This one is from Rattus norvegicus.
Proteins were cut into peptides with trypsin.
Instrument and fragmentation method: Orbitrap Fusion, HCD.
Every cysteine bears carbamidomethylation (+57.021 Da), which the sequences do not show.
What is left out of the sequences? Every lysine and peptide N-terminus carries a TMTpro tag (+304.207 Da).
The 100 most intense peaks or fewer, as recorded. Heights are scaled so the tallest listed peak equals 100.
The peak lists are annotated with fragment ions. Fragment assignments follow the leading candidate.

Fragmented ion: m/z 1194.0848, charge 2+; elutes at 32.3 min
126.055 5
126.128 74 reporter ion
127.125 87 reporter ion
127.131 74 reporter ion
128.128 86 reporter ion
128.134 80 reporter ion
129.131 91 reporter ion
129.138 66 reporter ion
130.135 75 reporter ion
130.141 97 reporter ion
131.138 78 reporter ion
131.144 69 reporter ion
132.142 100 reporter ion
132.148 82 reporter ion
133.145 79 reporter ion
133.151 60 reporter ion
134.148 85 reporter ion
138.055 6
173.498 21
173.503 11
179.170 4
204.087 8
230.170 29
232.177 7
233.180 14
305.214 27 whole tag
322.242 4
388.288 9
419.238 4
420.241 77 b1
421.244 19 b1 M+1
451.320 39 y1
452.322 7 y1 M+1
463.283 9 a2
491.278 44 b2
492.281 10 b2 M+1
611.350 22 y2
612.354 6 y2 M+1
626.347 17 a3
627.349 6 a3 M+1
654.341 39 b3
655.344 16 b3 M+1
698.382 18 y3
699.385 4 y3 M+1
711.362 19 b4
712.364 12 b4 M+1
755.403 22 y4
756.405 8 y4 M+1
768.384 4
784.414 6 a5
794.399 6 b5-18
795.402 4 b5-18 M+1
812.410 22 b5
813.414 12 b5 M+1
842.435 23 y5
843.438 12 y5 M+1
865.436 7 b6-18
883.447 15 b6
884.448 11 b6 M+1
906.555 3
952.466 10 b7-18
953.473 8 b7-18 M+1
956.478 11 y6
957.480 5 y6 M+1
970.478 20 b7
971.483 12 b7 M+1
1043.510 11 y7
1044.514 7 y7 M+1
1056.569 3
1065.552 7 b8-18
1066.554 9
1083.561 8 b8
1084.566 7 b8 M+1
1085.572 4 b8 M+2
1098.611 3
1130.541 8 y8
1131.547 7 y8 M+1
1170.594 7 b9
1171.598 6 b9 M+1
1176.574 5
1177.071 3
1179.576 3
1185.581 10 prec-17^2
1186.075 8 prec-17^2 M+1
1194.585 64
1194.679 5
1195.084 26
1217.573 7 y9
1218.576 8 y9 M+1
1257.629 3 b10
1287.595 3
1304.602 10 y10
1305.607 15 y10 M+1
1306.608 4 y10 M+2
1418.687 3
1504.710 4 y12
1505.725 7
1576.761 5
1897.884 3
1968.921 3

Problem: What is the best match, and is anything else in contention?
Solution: DAYGTASLSSSSNSGSCK, probability 99%

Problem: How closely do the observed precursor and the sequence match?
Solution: Using the theoretical m/z of 1194.0857, one obtains an error of -0.7 ppm.

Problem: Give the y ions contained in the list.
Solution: y1, y2, y3, y4, y5, y6, y7, y8, y9, y10 and y12.

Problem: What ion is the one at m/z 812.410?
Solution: The peak at m/z 812.410 belongs to b5, i.e. the first 5 residues (DAYGT), charge 1+.

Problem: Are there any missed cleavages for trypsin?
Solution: Zero missed sites.